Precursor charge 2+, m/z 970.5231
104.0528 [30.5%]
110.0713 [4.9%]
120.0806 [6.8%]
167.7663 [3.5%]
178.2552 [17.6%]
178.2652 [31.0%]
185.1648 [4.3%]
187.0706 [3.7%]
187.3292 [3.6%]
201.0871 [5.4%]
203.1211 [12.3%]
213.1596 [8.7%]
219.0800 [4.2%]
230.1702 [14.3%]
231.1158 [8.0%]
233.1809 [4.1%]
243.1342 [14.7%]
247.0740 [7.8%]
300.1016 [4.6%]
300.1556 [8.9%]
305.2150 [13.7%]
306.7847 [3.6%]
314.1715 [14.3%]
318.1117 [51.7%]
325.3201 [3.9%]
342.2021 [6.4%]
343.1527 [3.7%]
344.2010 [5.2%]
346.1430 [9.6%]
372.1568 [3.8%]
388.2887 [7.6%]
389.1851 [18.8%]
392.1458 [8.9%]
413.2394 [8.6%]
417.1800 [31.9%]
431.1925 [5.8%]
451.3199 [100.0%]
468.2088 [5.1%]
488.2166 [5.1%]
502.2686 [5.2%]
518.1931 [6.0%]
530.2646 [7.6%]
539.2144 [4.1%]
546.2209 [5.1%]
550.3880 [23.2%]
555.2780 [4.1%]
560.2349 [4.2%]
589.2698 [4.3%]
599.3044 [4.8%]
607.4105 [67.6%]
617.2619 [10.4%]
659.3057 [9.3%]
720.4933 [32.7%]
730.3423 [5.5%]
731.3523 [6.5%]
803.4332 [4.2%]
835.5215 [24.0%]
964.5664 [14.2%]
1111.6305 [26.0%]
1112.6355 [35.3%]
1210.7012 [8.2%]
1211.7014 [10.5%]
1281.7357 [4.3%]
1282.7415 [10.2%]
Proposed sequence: ADMVIEAVFEDLGVK[TMTpro]
Confidence: secure, 99%
Modified residues: a TMTpro tag on K15
Formula: C81[13C]7H143N17[15N]2O27S
Theoretical neutral mass: 1939.0297 Da
Cleavages seen: 13 of 14
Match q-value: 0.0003
From protein: Trifunctional enzyme subunit alpha, mitochondrial (Hadha, Q8BMS1)
Residues: 441-455
Organism: Mus musculus
Residues whose order the peaks leave open: A1-D2
What each peak is: 104.05 immonium M, 120.08 immonium F, 185.16 internal VI-CO, 187.07 b2, 201.09 internal EA, 203.12 internal MV-CO, 213.16 internal VI, 219.08 internal DM-CO, 231.12 internal MV, 243.13 internal IE, 247.07 internal DM, 300.10 b3-H2O, 300.16 internal EAV, 305.22 tag ion, 314.17 internal IEA, 318.11 b3, 342.20 internal VIE, 344.20 internal MVI, 346.14 internal DMV, 389.19 a4, 392.15 internal FED, 413.24 internal VIEA, 417.18 b4, 451.32 y1, 502.27 a5, 530.26 b5, 550.39 y2, 607.41 y3, 659.31 b6, 720.49 y4, 730.34 b7, 835.52 y5, 964.57 y6, 1111.63 y7, 1112.64 y7 13C, 1210.70 y8, 1211.70 y8 13C, 1281.74 y9

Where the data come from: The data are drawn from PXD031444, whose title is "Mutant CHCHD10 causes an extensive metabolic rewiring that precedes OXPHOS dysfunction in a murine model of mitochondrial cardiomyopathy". The sample derives from Mus musculus. Recorded for this sample: material: heart. Proteins were subjected to digestion with trypsin. Spectra were recorded on Orbitrap Fusion Lumos using HCD fragmentation.